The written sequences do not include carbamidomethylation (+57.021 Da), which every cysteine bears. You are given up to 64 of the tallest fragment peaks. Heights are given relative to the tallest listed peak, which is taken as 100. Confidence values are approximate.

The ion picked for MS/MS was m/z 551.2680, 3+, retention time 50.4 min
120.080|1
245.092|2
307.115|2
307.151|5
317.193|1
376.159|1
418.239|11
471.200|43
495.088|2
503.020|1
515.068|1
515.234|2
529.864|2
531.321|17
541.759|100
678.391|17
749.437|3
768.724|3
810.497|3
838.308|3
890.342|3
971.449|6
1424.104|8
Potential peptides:
* NNFYSYNAFITAAR, probability 90%
Mods: none; Elemental formula: C76H106N20O22; Precursor error: +1.9 ppm; Intensity explained: 21%; Neutral mass: 1650.782 Da
Ion assignments: {"immonium F": 120.08, "y3": 317.19, "b3": 376.16, "y4": 418.24, "y5": 531.32, "y6": 678.39, "y7": 749.44}

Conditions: Proteolysis: trypsin. MS used: Q Exactive.